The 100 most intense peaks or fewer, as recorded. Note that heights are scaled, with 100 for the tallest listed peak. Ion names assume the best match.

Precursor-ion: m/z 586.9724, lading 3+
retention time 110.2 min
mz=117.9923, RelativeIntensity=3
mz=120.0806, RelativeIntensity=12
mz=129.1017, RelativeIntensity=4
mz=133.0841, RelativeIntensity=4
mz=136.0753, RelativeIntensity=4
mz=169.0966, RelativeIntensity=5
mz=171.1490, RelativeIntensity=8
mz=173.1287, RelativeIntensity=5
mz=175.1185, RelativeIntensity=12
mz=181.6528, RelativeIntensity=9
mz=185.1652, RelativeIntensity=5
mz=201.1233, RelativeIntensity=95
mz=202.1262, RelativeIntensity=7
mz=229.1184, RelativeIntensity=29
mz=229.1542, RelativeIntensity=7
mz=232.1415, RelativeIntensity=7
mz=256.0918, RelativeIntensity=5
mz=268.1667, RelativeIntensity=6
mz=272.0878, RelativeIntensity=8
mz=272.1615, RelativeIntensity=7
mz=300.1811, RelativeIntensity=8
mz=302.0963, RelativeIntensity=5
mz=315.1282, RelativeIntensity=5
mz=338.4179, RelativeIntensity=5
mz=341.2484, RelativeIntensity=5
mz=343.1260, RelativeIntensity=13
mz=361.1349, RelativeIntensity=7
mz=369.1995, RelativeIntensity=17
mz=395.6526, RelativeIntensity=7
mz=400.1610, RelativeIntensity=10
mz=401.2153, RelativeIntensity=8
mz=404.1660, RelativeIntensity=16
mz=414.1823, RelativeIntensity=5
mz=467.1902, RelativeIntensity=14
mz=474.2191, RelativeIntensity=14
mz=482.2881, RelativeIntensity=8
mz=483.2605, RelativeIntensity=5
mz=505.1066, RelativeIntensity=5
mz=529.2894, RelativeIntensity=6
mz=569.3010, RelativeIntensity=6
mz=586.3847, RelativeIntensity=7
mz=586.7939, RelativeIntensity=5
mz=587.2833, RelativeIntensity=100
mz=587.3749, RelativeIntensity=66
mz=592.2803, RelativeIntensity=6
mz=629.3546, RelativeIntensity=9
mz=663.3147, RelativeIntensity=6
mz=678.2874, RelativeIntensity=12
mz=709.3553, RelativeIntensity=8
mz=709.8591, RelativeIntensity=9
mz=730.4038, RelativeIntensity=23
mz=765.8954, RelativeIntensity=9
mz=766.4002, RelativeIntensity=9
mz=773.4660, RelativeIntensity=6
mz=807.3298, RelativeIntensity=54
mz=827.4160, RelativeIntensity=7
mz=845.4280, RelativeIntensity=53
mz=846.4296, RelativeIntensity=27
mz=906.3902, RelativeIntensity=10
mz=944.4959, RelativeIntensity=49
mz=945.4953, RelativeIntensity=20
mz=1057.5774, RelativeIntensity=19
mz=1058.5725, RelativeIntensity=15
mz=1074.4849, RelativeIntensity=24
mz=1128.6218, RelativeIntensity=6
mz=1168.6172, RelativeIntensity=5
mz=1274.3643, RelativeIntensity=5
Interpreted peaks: 175.1185 -> y1, 232.1415 -> y2, 369.1995 -> y3, 482.2881 -> y4, 629.3546 -> y5, 730.4038 -> y6, 845.4280 -> y7, 944.4959 -> y8, 1057.5774 -> y9, 529.2894 -> y9^2, 1128.6218 -> y10, 709.3553 -> y13^2, 765.8954 -> y14^2, 229.1184 -> b2, 827.4160 -> y7-H2O, 201.1233 -> a2, 272.1615 -> int SAL, 361.1349 -> int SDSA, 120.0806 -> imm(F), 202.1262 -> a2 isotope, 709.8591 -> y13^2 isotope, 766.4002 -> y14^2 isotope, 846.4296 -> y7 isotope, 945.4953 -> y8 isotope, 1058.5725 -> y9 isotope
Likeliest peptide: DLLSDSALVDTFLHGR
Probability correct: 99%
Other possibilities: none
Mass error: +0.3 ppm | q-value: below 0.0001 | From protein: Uncharacterized protein Rv2067c (Rv2067c, P9WLL9) | Protein positions: 212-227 | Organism: Mycobacterium tuberculosis | Neutral mass: 1757.895 Da

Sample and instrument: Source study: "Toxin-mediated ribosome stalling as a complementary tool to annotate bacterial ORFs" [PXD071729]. Taxon: Mycobacterium tuberculosis H37Rv. Proteins were subjected to digestion with trypsin. Instrument: Orbitrap Eclipse.